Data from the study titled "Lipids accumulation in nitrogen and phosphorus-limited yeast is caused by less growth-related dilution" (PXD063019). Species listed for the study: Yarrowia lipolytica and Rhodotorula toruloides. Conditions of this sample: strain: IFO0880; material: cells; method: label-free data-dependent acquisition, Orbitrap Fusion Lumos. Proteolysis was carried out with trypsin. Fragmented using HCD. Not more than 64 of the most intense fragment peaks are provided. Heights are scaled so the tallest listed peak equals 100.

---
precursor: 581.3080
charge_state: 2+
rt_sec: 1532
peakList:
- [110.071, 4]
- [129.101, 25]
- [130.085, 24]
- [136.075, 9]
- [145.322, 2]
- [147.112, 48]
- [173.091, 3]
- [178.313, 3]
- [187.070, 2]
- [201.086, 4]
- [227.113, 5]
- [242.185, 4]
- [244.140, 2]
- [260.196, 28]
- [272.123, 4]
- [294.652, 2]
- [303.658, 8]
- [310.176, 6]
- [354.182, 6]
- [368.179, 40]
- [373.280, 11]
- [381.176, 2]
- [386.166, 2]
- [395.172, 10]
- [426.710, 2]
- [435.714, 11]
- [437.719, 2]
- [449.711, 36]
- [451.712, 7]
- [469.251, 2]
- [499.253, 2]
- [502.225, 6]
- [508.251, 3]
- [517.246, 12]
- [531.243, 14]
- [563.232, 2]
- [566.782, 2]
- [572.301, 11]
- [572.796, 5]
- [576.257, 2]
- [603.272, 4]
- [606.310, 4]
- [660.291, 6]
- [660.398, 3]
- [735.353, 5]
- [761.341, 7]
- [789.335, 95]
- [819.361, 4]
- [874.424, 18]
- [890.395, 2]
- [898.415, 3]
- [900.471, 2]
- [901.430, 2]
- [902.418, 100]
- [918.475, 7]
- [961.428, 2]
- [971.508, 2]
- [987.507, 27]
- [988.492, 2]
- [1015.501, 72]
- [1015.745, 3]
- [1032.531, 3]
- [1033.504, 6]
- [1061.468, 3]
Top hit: SREETGELLK
Certainty: 99%
Mass error: -2.0 ppm; Intensity explained: 70%; Bonds covered: 7 of 9
Ions assigned: 902.418 b8+; 789.335 b7+; 1015.501 b9+; 147.112 y1+; 260.196 y2+; 987.507 a9+; 129.101 y1-H2O+; 130.085 y1-NH3+; 874.424 a8+; 373.280 y3+; 572.301 precursor-H2O++; 395.172 b7++; 761.341 a7+; 918.475 y8+; 451.712 b8++; 502.225 b4+; 660.291 b6+; 572.796 precursor-NH3++; 227.113 b2-NH3+; 242.185 y2-H2O+; 603.272 b5+; 508.251 b9++; 386.166 b7-H2O++; 244.140 b2+; 900.471 y8-H2O+; 499.253 b9-H2O++; 187.070 int GE